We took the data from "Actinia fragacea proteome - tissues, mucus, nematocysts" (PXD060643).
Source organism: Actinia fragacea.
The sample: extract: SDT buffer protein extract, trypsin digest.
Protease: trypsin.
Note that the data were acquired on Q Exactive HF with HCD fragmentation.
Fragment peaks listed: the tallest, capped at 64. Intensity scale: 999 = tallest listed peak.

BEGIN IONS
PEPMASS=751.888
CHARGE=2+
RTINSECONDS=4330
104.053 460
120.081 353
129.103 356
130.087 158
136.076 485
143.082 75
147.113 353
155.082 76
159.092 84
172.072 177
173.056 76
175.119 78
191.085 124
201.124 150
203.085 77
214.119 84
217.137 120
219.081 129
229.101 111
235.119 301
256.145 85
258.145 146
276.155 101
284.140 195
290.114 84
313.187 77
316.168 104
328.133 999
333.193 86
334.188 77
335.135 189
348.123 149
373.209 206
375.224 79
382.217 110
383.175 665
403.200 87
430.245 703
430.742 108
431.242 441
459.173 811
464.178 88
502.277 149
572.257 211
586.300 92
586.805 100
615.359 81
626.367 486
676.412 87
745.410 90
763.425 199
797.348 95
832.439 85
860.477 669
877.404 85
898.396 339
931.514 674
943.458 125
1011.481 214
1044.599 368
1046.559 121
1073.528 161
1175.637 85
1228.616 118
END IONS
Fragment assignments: 147.113 is y1+ +K, 333.193 is y2+ +W, 430.245 is y3+ +P, 626.367 is y5+ +PV, 763.425 is y6+ +H, 382.217 is y6++, 860.477 is y7+ +P, 430.742 is y7++, 931.514 is y8+ +A, 1044.599 is y9+ +I, 1175.637 is y10+ +M, 328.133 is b3+ +C[Pyro-carbamidomethyl]IA, 459.173 is b4+ +M, 572.257 is b5+ +I, 877.404 is b8+ +APH, 1073.528 is b10+ +PV, 129.103 is y1-H2O+, 130.087 is y1-NH3+, 316.168 is y2-NH3+, 229.101 is a2+, 203.085 is internal-AM, 235.119 is internal-PH, 256.145 is internal-PW-CO, 284.140 is internal-PW, 334.188 is internal-HPV, 431.242 is internal-PHPV, 104.053 is immonium M, 159.092 is immonium W
Rank 1: C[Pyro-carbamidomethyl]IAMIAPHPVPWK, leaning